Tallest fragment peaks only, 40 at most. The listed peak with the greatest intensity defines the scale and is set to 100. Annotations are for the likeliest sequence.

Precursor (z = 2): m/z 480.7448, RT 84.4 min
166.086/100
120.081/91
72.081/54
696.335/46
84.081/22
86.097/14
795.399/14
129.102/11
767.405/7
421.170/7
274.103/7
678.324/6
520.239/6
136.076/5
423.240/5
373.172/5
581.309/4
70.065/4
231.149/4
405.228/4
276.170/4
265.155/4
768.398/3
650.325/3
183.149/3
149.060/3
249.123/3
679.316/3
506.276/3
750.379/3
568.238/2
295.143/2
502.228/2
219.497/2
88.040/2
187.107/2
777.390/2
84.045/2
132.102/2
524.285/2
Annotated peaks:
- y_1 +F, 166.086
- y_2 +V, 265.155
- b_2 +KF, 276.170
- b_3 +F, 423.240
- b_4 +T, 524.285
- b_5 +G, 581.309
- b_6 +D, 696.335
- b_7 +V, 795.399
- y_5-H2O, 520.239
- b_3-H2O, 405.228
- b_4-H2O, 506.276
- b_6-H2O, 678.324
- b_7-H2O, 777.390
- a_7, 767.405
- int FT, 249.123
- int TGD, 274.103
- int FF, 295.143
- int TGDV, 373.172
- int FTGD, 421.170
- imm(V), 72.081
- imm(K-NH3), 84.081
- imm(D), 88.040
- imm(F), 120.081
Best match: KFFTGDVF
Confidence in the match: 0.99
Modified residues: none
Precursor error: -0.2 ppm
Cleavages seen: 6 of 7
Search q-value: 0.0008
Neutral mass: 959.475 Da

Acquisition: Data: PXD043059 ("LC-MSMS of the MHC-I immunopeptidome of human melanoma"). Organism(s): Homo sapiens. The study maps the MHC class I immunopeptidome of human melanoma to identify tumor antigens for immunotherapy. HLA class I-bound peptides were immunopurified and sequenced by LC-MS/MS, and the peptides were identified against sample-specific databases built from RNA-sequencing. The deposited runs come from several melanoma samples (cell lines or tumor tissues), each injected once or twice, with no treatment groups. The sample: extract: MHC class I immunoprecipitated peptides. No protease was added before measurement. The spectra were recorded on orbitrap.